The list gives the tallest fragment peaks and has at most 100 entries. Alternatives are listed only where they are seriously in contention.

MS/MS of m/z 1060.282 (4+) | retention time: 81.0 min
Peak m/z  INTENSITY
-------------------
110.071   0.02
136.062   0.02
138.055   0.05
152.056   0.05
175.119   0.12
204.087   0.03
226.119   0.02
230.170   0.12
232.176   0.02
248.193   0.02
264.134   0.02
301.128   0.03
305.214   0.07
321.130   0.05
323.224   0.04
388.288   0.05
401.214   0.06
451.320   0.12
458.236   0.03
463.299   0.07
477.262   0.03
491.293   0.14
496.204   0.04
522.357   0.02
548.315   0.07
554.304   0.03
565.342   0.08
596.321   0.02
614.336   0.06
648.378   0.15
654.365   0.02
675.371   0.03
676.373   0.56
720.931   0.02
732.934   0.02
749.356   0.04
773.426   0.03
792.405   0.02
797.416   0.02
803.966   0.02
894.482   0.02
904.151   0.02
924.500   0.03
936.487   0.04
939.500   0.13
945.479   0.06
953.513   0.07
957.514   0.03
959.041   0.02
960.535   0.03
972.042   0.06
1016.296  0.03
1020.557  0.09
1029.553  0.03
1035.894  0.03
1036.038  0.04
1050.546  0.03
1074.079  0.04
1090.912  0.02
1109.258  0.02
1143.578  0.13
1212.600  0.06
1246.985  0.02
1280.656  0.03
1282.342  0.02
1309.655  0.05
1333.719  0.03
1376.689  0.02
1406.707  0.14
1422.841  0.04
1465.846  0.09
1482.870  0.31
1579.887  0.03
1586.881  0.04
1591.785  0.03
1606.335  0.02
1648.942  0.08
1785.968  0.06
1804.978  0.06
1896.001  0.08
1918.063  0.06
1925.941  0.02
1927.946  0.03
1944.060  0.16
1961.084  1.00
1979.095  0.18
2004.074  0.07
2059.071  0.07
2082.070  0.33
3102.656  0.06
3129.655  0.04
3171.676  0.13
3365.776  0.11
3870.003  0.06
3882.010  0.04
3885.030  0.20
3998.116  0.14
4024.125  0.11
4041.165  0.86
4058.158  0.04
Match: [TMTpro]-WGQPPSPT[Phospho]PVPRPPDADPNTPS[Phospho]PK[TMTpro]PLEGRPER (confidence 70%) / [TMTpro]-WGQPPS[Phospho]PTPVPRPPDADPNTPS[Phospho]PK[TMTpro]PLEGRPER (confidence 25%)
Positional isomers that this scan does not fully resolve.
From protein: Chromodomain-helicase-DNA-binding protein 4 (Chd4, Q6PDQ2); Residues: 503-534; Organism: Mus musculus; Neutral mass: 4237.099 Da
Fragment ions (first sequence):
  175.119 y1
  401.214 y3
  614.336 y5
  953.513 y8
  477.262 y8++
  1482.870 y10
  2059.071 y15
  491.293 b1
  548.315 b2
  676.373 b3
  773.426 b4
  957.514 b6
  596.321 y5-H2O
  1465.846 y10-NH3
  732.934 y10-H2O++
  1648.942 y12-H3PO4
  1961.084 y15-H3PO4
  1074.079 y17-H3PO4++
  939.500 b6-H2O
  1333.719 b10-H3PO4
  1586.881 b12-H3PO4
  1896.001 b15-H3PO4
  2082.070 b17-H3PO4
  463.299 a1
  648.378 a3
  226.119 QP internal
  496.204 PPDAD internal
  305.214 intact tag

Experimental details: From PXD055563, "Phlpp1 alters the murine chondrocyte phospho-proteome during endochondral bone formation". The analysed material came from Mus musculus. The sample: material: chondrocytes; extract: phosphopeptide enriched (Fe-NTA); fraction: 09. Proteins were subjected to digestion with trypsin. Acquisition instrument: Orbitrap Fusion Lumos.